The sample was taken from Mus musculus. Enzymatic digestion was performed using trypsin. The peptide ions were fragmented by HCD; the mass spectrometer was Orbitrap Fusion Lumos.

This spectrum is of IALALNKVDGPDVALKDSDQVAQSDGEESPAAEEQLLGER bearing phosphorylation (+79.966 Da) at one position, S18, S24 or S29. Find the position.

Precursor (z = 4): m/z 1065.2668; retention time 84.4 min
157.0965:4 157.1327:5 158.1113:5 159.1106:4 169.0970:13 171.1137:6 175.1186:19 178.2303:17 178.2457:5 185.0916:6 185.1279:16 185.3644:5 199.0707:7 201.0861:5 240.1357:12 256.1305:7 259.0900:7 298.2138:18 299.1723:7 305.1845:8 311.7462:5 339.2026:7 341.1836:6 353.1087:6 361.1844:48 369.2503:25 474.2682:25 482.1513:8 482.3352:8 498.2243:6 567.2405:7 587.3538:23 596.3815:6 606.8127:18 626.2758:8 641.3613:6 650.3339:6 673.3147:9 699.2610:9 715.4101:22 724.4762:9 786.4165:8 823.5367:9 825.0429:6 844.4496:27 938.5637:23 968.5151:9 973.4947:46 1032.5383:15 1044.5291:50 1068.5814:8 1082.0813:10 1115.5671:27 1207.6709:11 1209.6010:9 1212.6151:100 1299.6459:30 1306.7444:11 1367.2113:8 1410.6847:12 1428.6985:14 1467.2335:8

Evidence: y12(2+) at 650.3339, y12 at 1299.6459 and y13 at 1428.6985. Fits S24. Does not fit S29. The observation of b19(2+) at 968.5151, b20(2+) at 1032.5383 and b21(2+) at 1082.0813 is consistent with S24 and inconsistent with S18. site: S24 | peptide: IALALNKVDGPDVALKDSDQVAQS[+79.9663]DGEESPAAEEQLLGER.

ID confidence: 90%
Fragment assignments: 157.0965 internal SP-CO; 157.1327 a2; 169.0970 internal PA; 171.1137 internal VA; 175.1186 y1; 185.0916 internal SP; 185.1279 b2; 201.0861 internal AE; 240.1357 internal PAA; 256.1305 internal SPA; 259.0900 internal EE; 298.2138 b3; 299.1723 internal ALN; 361.1844 y3; 369.2503 b4; 474.2682 y4; 482.3352 b5; 587.3538 y5; 596.3815 b6; 606.8127 y11(2+); 626.2758 internal PAAEEQ; 650.3339 y12(2+); 715.4101 y6; 724.4762 b7; 823.5367 b8; 844.4496 y7; 938.5637 b9; 968.5151 b19(2+); 973.4947 y8; 1032.5383 b20(2+); 1044.5291 y9; 1082.0813 b21(2+); 1115.5671 y10; 1207.6709 b12; 1212.6151 y11; 1299.6459 y12; 1306.7444 b13; 1410.6847 y13-H2O; 1428.6985 y13